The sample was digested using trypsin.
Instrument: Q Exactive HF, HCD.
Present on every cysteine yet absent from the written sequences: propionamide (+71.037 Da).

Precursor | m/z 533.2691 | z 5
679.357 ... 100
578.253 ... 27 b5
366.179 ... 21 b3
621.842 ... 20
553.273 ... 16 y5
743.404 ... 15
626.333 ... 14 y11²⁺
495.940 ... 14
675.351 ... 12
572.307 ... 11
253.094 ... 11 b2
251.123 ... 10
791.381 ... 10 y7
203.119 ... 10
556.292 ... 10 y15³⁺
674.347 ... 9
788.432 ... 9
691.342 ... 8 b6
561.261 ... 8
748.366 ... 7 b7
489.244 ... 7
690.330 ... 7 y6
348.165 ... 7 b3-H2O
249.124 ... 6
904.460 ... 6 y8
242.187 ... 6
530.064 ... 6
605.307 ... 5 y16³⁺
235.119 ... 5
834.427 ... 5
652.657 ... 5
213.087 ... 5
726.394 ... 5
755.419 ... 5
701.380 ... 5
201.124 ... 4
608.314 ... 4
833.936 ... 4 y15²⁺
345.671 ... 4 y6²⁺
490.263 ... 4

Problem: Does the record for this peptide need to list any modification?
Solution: Reportable modification: yes; oxidation on M9.

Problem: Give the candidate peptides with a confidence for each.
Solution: HDIPDLGTM[Oxidation]SEAKPHLITHGFSSR, very high, 99%

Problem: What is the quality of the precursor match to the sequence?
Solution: Calc. m/z 533.2667, error +4.6 ppm.

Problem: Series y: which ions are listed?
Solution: y5, y6, y7, y8, y11, y15 and y16.

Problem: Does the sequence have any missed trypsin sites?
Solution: None present.